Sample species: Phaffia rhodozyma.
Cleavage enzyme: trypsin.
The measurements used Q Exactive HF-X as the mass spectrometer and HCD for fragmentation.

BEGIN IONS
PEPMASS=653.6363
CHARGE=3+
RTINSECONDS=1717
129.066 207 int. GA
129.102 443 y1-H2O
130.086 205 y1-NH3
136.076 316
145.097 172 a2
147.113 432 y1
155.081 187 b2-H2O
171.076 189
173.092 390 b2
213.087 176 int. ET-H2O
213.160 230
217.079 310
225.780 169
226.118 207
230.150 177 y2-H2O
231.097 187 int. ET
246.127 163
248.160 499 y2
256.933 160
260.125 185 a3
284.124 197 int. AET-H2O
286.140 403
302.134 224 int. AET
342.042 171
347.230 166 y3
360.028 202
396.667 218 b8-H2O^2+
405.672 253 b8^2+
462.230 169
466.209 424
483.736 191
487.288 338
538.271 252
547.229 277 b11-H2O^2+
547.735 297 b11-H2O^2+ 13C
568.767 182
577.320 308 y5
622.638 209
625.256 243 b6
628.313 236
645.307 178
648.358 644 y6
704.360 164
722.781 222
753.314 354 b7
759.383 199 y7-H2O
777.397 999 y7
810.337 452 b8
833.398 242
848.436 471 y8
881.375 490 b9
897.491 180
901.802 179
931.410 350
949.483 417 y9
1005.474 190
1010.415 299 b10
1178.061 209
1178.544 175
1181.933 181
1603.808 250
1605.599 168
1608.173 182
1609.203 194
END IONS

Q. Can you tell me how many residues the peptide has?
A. Peptide length = 19 residues.

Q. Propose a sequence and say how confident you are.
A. TADHEAQGAETAEATEVTK
Conf.: 0.99

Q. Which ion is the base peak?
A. The peak at m/z 777.397 is y7: the last 7 residues (EATEVTK), charge 1+.

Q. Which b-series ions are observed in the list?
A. b2, b6, b7, b8, b9 and b10.

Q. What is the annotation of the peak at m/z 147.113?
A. The signal at m/z 147.113 corresponds to y1, namely the last residue (K), charge 1+.

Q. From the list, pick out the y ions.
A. y1, y2, y3, y5, y6, y7, y8 and y9.